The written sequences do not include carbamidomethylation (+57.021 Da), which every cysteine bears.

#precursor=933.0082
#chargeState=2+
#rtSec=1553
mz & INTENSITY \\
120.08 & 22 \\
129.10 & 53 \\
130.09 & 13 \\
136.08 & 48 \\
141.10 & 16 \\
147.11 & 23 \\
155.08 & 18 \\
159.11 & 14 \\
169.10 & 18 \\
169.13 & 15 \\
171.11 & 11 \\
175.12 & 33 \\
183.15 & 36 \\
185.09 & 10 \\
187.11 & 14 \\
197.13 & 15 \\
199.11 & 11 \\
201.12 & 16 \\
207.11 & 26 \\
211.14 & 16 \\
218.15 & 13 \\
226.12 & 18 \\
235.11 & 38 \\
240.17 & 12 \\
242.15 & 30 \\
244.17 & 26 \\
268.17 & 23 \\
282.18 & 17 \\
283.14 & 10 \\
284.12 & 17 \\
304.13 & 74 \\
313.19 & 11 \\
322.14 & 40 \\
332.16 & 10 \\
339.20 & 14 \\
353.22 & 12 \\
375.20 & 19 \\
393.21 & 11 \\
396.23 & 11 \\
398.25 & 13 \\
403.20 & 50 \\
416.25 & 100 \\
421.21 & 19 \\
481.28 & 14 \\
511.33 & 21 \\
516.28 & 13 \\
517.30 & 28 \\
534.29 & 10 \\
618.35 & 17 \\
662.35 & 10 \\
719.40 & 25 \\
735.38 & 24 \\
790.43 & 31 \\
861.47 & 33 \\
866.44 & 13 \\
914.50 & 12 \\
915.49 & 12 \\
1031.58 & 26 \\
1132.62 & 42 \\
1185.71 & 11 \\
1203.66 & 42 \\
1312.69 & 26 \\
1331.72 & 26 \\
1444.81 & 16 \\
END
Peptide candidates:
1. AYSVLQATVAAATTTPTAK, 99%
Precursor mass error: +4.1 ppm | Share of listed intensity explained: 67% | Backbone bonds with an ion: 15 of 18 | Taxon: Homo sapiens | Residues the ladder does not order: A1-Y2, V9-A10, P16-T17
Annotated peaks: y1-H2O 129.10, y1-NH3 130.09, immonium Y 136.08, y1 147.11, int(SV-CO) 159.11, int(SV-H2O) 169.10, int(VA) 171.11, int(SV) 187.11, int(TP) 199.11, y2-NH3 201.12, a2 207.11, y2 218.15, b2 235.11, int(LQ) 242.15, b3-H2O 304.13, int(LQA) 313.19, b3 322.14, a4 393.21, y4-H2O 398.25, b4-H2O 403.20, y4 416.25, b4 421.21, y5 517.30, b5 534.29, y6 618.35, b6 662.35, y7 719.40, y8 790.43, y9 861.47, y10-H2O 914.50, b9-H2O 915.49, y11 1031.58, y12 1132.62, y13 1203.66, y14 1331.72, y15 1444.81

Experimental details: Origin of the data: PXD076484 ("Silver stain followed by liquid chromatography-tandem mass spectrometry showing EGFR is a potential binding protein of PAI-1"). The sample originates from Homo sapiens. Conditions of this sample: strain: Panc-1; material: pancreatic ductal adenocarcinoma cells; treatment: pull-down with bait Flag-PAI-1; extract: anti-Flag immunoprecipitate. The enzyme used for digestion was trypsin. Fragmentation by HCD; spectra measured on Q Exactive Plus.